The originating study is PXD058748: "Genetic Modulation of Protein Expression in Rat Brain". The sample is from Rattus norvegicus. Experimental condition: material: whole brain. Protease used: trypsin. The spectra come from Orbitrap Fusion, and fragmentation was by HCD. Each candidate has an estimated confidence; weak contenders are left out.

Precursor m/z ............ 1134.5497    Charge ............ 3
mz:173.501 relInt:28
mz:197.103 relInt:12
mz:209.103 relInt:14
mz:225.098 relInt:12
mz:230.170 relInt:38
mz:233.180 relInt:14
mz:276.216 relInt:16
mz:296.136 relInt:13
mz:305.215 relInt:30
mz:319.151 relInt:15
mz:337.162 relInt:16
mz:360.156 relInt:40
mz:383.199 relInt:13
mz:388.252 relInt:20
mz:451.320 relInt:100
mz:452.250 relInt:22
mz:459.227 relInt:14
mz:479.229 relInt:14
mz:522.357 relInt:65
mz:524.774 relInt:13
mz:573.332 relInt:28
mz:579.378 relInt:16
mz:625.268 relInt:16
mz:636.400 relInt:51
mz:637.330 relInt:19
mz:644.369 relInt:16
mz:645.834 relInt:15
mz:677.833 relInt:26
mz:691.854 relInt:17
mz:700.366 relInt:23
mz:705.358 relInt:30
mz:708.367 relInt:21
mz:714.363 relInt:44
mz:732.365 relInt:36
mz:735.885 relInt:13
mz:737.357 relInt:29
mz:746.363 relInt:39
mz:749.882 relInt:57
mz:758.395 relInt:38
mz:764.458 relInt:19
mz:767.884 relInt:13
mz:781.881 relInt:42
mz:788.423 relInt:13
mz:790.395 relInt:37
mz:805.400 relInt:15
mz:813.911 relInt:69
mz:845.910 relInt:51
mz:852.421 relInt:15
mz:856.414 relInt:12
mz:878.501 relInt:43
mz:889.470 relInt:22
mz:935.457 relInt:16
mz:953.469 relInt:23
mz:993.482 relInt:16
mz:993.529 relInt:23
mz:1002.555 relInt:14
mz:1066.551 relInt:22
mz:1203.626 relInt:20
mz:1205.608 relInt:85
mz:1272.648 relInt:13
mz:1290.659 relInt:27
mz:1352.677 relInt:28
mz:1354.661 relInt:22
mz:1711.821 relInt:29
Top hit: [TMTpro]-M[Oxidation]GQAGSTISNSHAQPFDFPDDNQNAK[TMTpro]
Posterior probability: 99%
Runners-up: n/a
Modifications: a TMTpro tag on the N-terminus, oxidation on M1 and a TMTpro tag on K26
Elemental formula: C132[13C]14H223N37[15N]4O50S
Monoisotopic mass: 3400.6239 Da
Mass error: +1.0 ppm
Cleavages seen: 18 of 25
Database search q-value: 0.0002
Organism: Rattus norvegicus
Order not fixed by the main ion series: G2-Q3, G5-S6, S9-S11, P15-D17, P19-D20
Fragment assignments:
- 451.320: y1
- 1205.608: y8
- 522.357: y2
- 845.910: b14²⁺
- 636.400: y3
- 878.501: y5
- 781.881: b13²⁺
- 360.156: internal PFD
- 746.363: b12²⁺
- 305.215: tag ion
- 1711.821: y12
- 737.357: b12-H2O²⁺
- 1352.677: y9
- 573.332: b3-CH4SO
- 1290.659: b11-CH4SO
- 953.469: b7
- 993.529: y6
- 1066.551: b8
- 1354.661: b11
- 452.250: b1
- 889.470: b7-CH4SO
- 708.367: b4
- 1203.626: b10-CH4SO
- 764.458: y4
- 637.330: b3
- 644.369: b4-CH4SO
- 337.162: internal HAQ
- 935.457: b7-H2O
- 852.421: b6
- 1002.555: b8-CH4SO
- 209.103: internal HA
- 788.423: b6-CH4SO
- 296.136: internal SHA
- 856.414: y12²⁺
- 225.098: internal SH
- 197.103: internal SH-CO